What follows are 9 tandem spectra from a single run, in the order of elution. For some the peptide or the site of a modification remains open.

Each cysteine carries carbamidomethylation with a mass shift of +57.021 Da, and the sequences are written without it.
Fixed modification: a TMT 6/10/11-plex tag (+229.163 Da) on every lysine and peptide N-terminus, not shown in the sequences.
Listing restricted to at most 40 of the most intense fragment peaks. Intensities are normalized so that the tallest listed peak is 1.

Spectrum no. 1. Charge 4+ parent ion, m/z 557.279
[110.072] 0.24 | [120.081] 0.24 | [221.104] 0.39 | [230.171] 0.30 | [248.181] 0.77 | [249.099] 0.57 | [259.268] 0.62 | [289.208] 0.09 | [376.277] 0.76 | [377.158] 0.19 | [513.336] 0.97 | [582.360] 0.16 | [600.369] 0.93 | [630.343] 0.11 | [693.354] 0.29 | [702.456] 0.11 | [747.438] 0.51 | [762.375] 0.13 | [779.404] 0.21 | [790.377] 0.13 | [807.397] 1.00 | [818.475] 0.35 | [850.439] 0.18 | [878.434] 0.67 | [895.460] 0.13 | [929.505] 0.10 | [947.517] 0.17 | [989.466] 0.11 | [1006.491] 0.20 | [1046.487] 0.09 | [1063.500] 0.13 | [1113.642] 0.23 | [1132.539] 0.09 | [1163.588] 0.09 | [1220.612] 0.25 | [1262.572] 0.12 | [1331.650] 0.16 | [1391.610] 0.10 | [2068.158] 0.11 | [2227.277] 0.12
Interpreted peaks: y1 = 376.277 | y2 = 513.336 | y3 = 600.369 | y4 = 747.438 | y5 = 818.475 | y6 = 947.517 | y8 = 1163.588 | y9 = 1220.612 | b4 = 693.354 | b5 = 807.397 | b6 = 878.434 | b7 = 1006.491 | y3-H2O = 582.360 | y6-H2O = 929.505 | y10-NH3 = 1331.650 | b5-NH3 = 790.377 | b7-NH3 = 989.466 | b8-NH3 = 1046.487 | b9-H2O = 1132.539 | b10-NH3 = 1262.572 | b11-NH3 = 1391.610 | a5 = 779.404 | a6 = 850.439 | immonium H = 110.072 | immonium F = 120.081 | tag ion = 230.171
Peptide call: Q[Ammonia-loss]HQSNAQGSEEAFSHK 25%; QHQ[Ammonia-loss]SNAQGSEEAFSHK 25%; QHQSN[Ammonia-loss]AQGSEEAFSHK 15%
Too few site-determining ions to place the modification firmly.

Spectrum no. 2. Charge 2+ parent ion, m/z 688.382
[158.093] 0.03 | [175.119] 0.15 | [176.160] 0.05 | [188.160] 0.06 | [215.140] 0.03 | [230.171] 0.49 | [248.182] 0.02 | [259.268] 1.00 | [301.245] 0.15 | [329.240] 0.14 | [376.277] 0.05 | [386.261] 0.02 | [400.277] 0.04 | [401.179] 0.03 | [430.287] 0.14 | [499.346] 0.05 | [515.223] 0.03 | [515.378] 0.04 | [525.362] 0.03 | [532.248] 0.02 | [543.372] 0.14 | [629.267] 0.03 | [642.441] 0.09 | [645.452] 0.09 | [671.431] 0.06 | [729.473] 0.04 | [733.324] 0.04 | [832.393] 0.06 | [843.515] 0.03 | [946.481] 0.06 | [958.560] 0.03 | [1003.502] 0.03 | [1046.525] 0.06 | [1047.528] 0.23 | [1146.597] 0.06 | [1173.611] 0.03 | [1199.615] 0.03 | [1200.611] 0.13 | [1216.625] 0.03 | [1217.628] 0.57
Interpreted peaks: y1 = 175.119 | y4 = 532.248 | y6 = 733.324 | y7 = 832.393 | y9 = 1046.525 | b1 = 329.240 | b2 = 430.287 | b3 = 543.372 | b4 = 642.441 | b5 = 729.473 | b6 = 843.515 | y1-NH3 = 158.093 | y3-NH3 = 401.179 | y4-NH3 = 515.223 | y5-NH3 = 629.267 | b3-H2O = 525.362 | a1 = 301.245 | a3 = 515.378 | tag ion = 230.171 | y9 iso1 = 1047.528
Peptide call: VTIVSNNNER at M+1 99%
Stretches of unproven order: N7-E9

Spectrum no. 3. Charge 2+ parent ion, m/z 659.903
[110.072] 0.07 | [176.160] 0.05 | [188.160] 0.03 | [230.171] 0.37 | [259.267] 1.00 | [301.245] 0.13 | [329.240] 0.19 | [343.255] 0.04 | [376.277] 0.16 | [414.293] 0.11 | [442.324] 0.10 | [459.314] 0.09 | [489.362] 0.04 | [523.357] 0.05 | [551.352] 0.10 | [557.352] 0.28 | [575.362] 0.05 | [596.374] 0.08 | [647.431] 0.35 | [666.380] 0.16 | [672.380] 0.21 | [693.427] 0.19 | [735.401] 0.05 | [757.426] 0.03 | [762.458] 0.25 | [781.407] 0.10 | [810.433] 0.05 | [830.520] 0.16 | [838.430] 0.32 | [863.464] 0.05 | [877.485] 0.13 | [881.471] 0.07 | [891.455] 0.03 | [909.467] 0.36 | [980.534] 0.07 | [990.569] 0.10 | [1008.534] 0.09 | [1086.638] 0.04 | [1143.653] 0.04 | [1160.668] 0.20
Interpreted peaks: y1 = 376.277 | y2 = 489.362 | y4 = 647.431 | y5 = 762.458 | y6 = 877.485 | y7 = 990.569 | b1 = 329.240 | b2 = 442.324 | b3 = 557.352 | b4 = 672.380 | a1 = 301.245 | tag ion = 230.171
Peptide call: VLN[Deamidated]N[Deamidated]GTLK 99%
Stretches of unproven order: G5-T6

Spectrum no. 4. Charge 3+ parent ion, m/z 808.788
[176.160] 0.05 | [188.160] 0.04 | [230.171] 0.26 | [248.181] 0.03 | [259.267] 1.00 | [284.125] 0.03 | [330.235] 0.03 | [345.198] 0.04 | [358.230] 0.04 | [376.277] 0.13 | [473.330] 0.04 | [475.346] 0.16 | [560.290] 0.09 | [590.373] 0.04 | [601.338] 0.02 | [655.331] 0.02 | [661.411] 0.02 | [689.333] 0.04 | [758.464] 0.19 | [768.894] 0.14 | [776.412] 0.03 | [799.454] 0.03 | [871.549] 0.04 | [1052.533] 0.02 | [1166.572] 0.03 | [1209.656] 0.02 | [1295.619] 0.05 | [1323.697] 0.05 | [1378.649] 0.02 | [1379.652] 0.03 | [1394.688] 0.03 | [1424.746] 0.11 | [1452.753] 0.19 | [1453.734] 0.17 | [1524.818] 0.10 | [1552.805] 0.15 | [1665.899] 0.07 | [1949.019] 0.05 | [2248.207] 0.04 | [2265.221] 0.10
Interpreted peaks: y1 = 376.277 | y2 = 475.346 | y3 = 590.373 | y4 = 661.411 | y5 = 758.464 | y6 = 871.549 | b1 = 358.230 | b3 = 560.290 | b4 = 689.333 | b6 = 1209.656 | b7 = 1323.697 | b8 = 1452.753 | b9++ = 776.412 | a1 = 330.235 | a8 = 1424.746 | internal-PAD = 284.125 | tag ion = 230.171
Peptide call: QSDEYKNEVLPADVK at M+2 98%
Stretches of unproven order: S2-D3, Y5-K6

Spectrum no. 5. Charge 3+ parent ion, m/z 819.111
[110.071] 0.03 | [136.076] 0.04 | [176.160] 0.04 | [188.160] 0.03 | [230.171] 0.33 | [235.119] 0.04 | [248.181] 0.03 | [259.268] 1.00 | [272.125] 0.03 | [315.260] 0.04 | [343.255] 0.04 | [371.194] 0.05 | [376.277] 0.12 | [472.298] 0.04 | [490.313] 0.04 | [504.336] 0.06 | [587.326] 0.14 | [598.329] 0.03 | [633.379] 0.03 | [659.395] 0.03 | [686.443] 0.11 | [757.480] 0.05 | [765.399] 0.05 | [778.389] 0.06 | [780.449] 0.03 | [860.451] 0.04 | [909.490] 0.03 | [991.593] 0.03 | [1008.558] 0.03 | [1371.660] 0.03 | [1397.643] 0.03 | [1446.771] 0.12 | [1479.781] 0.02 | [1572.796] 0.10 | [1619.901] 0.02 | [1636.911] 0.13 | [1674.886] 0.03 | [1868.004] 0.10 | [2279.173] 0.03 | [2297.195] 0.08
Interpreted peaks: y1 = 376.277 | y3 = 504.336 | y4 = 633.379 | y5 = 780.449 | y6 = 909.490 | y7 = 1008.558 | y13 = 1868.004 | b1 = 343.255 | b2 = 472.298 | b3 = 587.326 | b9 = 1446.771 | b11 = 1674.886 | a1 = 315.260 | internal-GDV = 272.125 | tag ion = 230.171
Peptide call: LEN[Deamidated]GKLCGDVEFEGAK at M+1 90%
Stretches of unproven order: G4-D9, G14-A15

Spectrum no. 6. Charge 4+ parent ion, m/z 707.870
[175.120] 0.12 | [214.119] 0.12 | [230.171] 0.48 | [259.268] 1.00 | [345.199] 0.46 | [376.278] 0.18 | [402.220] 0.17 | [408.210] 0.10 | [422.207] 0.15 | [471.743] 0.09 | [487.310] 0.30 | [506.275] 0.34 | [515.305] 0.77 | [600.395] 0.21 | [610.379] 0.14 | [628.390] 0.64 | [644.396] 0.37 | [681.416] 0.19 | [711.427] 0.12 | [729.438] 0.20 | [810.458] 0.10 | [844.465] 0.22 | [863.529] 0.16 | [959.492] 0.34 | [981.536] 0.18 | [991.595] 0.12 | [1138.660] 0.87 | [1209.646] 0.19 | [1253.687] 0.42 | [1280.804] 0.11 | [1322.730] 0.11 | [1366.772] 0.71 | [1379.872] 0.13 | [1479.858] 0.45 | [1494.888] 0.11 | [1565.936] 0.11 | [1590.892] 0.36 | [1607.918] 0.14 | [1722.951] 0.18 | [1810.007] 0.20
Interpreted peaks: y1 = 175.120 | y4 = 506.275 | y5 = 863.529 | y6 = 991.595 | y7 = 1138.660 | y8 = 1253.687 | y9 = 1366.772 | y10 = 1479.858 | y11 = 1607.918 | y12 = 1722.951 | b1 = 345.199 | b2 = 402.220 | b3 = 515.305 | b4 = 628.390 | b5 = 729.438 | b6 = 844.465 | b7 = 959.492 | y11-NH3 = 1590.892 | b4-H2O = 610.379 | b5-H2O = 711.427 | a3 = 487.310 | a4 = 600.395 | tag ion = 230.171
Peptide call: N[Deamidated]GLLTDDM[Oxidation]DQLLDFQKPYAR 99%
Stretches of unproven order: P17-A19

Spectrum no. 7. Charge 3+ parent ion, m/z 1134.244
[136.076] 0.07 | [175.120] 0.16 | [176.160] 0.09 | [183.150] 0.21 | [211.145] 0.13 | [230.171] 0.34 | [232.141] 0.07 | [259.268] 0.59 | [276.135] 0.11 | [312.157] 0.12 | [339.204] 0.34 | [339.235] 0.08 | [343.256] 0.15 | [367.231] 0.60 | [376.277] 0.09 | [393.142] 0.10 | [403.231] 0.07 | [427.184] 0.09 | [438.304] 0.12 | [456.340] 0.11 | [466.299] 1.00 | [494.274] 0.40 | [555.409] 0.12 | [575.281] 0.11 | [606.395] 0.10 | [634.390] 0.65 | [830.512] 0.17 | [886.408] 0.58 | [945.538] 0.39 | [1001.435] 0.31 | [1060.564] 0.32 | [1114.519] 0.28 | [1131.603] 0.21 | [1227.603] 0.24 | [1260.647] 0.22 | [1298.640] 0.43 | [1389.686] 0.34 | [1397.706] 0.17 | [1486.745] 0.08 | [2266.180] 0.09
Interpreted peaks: y1 = 175.120 | y2 = 232.141 | y4 = 494.274 | y7 = 886.408 | y8 = 1001.435 | y9 = 1114.519 | y10 = 1227.603 | y11 = 1298.640 | y12 = 1397.706 | b1 = 367.231 | b2 = 466.299 | b4 = 634.390 | b6 = 830.512 | b7 = 945.538 | b8 = 1060.564 | b9 = 1131.603 | b10 = 1260.647 | b11 = 1389.686 | b12 = 1486.745 | a1 = 339.235 | a2 = 438.304 | a4 = 606.395 | internal-PL-CO = 183.150 | internal-PL = 211.145 | internal-QF = 276.135 | internal-PVD = 312.157 | internal-PLQ = 339.204 | internal-DYN = 393.142 | internal-PVDN[Deamidated] = 427.184 | immonium Y = 136.076 | tag ion = 230.171
Peptide call: HVPAPVDN[Deamidated]AEEPLQFQVALLDYNDYVGR at M+1 90%
Stretches of unproven order: P3-A4, P5-V6, L13-Q16, Y22-D24, Y25-V26

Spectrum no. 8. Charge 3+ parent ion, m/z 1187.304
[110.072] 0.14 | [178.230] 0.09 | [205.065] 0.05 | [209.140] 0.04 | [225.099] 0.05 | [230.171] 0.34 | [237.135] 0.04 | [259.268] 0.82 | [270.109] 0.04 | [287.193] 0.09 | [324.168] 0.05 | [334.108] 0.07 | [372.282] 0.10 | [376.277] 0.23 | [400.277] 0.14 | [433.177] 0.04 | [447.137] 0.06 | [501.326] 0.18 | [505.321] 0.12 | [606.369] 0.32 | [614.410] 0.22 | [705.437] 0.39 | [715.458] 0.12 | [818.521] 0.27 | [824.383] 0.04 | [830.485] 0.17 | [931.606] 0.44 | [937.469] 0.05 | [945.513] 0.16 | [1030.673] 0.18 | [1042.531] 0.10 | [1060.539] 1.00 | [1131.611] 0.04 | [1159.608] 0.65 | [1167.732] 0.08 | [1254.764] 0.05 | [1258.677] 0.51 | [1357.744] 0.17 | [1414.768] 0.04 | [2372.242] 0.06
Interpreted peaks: y1 = 376.277 | y2 = 505.321 | y3 = 606.369 | y4 = 705.437 | y5 = 818.521 | y6 = 931.606 | y7 = 1030.673 | y8 = 1167.732 | y9 = 1254.764 | b1 = 287.193 | b2 = 400.277 | b3 = 501.326 | b4 = 614.410 | b5 = 715.458 | b6 = 830.485 | b7 = 945.513 | b8 = 1060.539 | b9 = 1159.608 | b10 = 1258.677 | b11 = 1357.744 | b12 = 1414.768 | b8-H2O = 1042.531 | a2 = 372.282 | a9 = 1131.611 | internal-GM[Oxidation] = 205.065 | internal-HV-CO = 209.140 | internal-SH = 225.099 | internal-HV = 237.135 | internal-SHV = 324.168 | internal-GM[Oxidation]E = 334.108 | internal-VGM[Oxidation]E = 433.177 | internal-TDDD = 447.137 | immonium H = 110.072 | tag ion = 230.171
Peptide call: GITLTDDDVVVGM[Oxidation]EILEEESHVLIVTEK at M+2 99%
Stretches of unproven order: M13-E19

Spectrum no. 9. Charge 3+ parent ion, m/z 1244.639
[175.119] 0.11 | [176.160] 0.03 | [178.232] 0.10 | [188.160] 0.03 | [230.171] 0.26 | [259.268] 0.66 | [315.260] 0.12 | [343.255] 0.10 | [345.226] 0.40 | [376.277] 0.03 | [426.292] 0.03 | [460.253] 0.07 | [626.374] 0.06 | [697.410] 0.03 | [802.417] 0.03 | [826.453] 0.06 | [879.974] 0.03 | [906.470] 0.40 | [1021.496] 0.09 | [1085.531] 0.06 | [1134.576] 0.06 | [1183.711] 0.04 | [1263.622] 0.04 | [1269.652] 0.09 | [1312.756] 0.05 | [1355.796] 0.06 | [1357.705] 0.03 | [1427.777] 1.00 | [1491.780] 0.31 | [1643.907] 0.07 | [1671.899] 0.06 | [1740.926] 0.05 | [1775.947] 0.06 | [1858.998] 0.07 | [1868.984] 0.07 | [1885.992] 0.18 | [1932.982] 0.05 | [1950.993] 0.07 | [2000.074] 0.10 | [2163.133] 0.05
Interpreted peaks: y1 = 175.119 | y3 = 345.226 | y4 = 460.253 | y8 = 906.470 | y9 = 1021.496 | y10 = 1134.576 | y11 = 1263.622 | b1 = 343.255 | b9 = 1491.780 | b13 = 1950.993 | b2-CH4SO = 426.292 | b4-CH4SO = 626.374 | b5-CH4SO = 697.410 | b6-CH4SO = 826.453 | b7-CH4SO = 1183.711 | b8-CH4SO = 1312.756 | b9-CH4SO = 1427.777 | b11-CH4SO = 1671.899 | b13-H2O = 1932.982 | b14-CH4SO = 2000.074 | b15-CH4SO = 2163.133 | a1 = 315.260 | tag ion = 230.171
Peptide call: LM[Oxidation]AEAEKEDPFSQLYLQEIDGFIEDGLR at M+1 90%
Stretches of unproven order: M2-D9, P10-Q13, L14-Q17, G21-E24, G26-L27

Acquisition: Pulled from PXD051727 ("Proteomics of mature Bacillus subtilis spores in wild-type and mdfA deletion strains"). Species of origin: Bacillus subtilis PY79. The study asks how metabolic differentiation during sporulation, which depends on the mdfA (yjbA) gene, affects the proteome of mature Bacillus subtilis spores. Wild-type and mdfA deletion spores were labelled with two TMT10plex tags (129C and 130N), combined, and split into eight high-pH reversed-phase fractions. Sample details: strain: PY79; material: mature spores; extract: high pH reversed-phase peptide fraction; fraction: 3. Digestion of the proteins employed trypsin. The instrument used was Orbitrap Fusion.